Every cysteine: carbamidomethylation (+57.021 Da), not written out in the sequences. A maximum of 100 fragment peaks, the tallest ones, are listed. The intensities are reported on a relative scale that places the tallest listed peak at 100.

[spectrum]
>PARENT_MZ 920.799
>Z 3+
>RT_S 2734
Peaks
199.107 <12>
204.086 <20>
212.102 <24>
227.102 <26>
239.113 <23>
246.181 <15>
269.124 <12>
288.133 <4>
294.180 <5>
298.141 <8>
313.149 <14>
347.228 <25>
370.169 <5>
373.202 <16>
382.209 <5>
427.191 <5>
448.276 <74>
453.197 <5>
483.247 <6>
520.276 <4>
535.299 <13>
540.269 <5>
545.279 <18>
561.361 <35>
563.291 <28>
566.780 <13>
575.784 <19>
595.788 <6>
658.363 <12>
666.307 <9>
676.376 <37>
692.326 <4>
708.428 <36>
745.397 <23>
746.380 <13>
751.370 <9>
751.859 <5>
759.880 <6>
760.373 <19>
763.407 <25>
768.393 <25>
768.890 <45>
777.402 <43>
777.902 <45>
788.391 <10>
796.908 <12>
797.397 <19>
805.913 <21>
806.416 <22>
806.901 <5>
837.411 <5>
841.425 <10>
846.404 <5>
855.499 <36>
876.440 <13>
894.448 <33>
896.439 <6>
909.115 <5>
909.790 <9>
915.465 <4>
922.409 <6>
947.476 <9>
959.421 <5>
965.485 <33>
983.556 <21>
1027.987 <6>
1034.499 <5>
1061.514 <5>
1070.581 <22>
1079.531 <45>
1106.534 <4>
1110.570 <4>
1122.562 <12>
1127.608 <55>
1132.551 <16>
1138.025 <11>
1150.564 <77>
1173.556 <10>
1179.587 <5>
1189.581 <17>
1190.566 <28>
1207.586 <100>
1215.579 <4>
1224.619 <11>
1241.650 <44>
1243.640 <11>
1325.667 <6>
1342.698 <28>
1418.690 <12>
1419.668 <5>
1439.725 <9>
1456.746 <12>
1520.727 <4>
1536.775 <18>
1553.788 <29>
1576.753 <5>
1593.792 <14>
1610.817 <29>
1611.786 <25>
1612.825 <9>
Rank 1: HTGPGILSMANAGPNTNGSQFFITTVK
Assignment confidence: 0.99
Molecular formula: C121H190N34O38S | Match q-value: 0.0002
Explained peaks: 246.181 (y2), 347.228 (y3), 448.276 (y4), 561.361 (y5), 708.428 (y6), 855.499 (y7), 983.556 (y8), 1070.581 (y9), 1127.608 (y10), 1241.650 (y11), 1342.698 (y12), 1456.746 (y13), 1553.788 (y14), 777.402 (y14++), 1610.817 (y15), 805.913 (y15++), 841.425 (y16++), 239.113 (b2), 563.291 (b6), 676.376 (b7), 763.407 (b8), 382.209 (b8++), 894.448 (b9), 965.485 (b10), 483.247 (b10++), 1079.531 (b11), 540.269 (b11++), 1150.564 (b12), 575.784 (b12++), 1207.586 (b13), 1418.690 (b15), 760.373 (b16++), 1110.570 (y10-NH3), 1224.619 (y11-NH3), 1325.667 (y12-NH3), 1439.725 (y13-NH3), 1536.775 (y14-NH3), 768.393 (y14-H2O++), 768.890 (y14-NH3++), 1593.792 (y15-NH3), 796.908 (y15-H2O++), 797.397 (y15-NH3++), 1034.499 (y20-NH3++), 545.279 (b6-H2O), 658.363 (b7-H2O), 745.397 (b8-H2O), 373.202 (b8-H2O++), 876.440 (b9-H2O), 947.476 (b10-H2O), 1061.514 (b11-H2O), 1132.551 (b12-H2O), 566.780 (b12-H2O++), 1189.581 (b13-H2O), 1190.566 (b13-NH3), 595.788 (b13-NH3++), 751.370 (b16-H2O++), 751.859 (b16-NH3++), 535.299 (a6), 1179.587 (a13), 212.102 (int PN), 269.124 (int GPN), 313.149 (int PNT), 370.169 (int GPNT), 427.191 (int PNTN), 777.902 (y14++ iso1), 806.416 (y15++ iso1)

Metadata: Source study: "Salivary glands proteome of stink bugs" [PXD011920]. Conditions of this sample: material: salivary glands (mature females); extract: soluble protein, trypsin digest. Protein cleavage by trypsin. The experiment used Q Exactive Plus as its mass spectrometer.